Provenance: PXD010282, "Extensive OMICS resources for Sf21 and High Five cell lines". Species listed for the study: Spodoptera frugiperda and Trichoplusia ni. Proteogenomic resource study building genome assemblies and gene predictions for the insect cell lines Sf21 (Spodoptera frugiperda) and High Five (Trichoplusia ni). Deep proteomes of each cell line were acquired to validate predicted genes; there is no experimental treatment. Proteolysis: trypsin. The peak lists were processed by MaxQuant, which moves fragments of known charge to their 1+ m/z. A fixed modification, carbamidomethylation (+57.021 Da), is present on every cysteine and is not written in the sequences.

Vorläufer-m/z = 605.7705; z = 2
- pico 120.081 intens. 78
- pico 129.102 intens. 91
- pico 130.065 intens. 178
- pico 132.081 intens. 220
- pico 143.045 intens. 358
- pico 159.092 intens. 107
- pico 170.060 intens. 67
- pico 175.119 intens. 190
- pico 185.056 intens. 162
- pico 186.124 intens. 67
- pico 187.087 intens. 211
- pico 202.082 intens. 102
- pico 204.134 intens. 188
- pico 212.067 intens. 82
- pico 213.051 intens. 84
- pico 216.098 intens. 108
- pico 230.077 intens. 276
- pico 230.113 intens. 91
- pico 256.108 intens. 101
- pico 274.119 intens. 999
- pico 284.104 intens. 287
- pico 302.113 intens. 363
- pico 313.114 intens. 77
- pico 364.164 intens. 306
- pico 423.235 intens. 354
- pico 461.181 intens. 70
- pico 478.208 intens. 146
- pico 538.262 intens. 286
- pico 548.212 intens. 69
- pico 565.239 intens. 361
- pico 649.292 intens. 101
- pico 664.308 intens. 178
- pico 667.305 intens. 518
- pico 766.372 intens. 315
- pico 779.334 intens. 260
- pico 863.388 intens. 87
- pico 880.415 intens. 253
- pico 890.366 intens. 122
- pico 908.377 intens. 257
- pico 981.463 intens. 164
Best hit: DNTNVEDTFR
Confidence: very strong, 99%
PTMs: none
Elemental formula: C49H75N15O21
Bonds covered: 7 of 9
Observed mass: 1209.526 Da
Ion assignments: y5+ = 667.305, y3+ = 423.235, y6+ = 766.372, y4+ = 538.262, b2+ = 230.077, y7+ = 880.415, y1+ = 175.119, y8+ = 981.463, a2+ = 202.082, y5-H2O+ = 649.292, y7-NH3+ = 863.388, b2-NH3+ = 213.051, b2-H2O+ = 212.067, imm. F = 120.081, b3-H2O+ = 313.114